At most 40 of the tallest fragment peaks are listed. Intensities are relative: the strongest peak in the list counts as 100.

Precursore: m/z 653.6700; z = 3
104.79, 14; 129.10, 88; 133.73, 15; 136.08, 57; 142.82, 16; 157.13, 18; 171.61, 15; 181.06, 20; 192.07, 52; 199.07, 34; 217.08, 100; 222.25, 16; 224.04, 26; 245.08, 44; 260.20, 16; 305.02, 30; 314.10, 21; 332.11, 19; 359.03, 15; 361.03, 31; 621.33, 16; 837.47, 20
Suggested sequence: DESAVKYESLSYLDVLK (strong, 90%)
Modified residues: none
Formula: C88H139N19O31
Theoretical neutral mass: 1957.9884 Da
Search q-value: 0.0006
Species: Bacillus subtilis
Matched peaks: 217.08 a2 | 129.10 y1-H2O | 136.08 imm. Y | 245.08 b2 | 314.10 b3-H2O | 837.47 y7 | 332.11 b3 | 260.20 y2

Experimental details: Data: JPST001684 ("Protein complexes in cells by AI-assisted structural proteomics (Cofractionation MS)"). Origin (species): Bacillus subtilis subsp. subtilis str. 168. Sample conditions: strain: 168. For digestion, trypsin was used. MS/MS acquired on Q Exactive.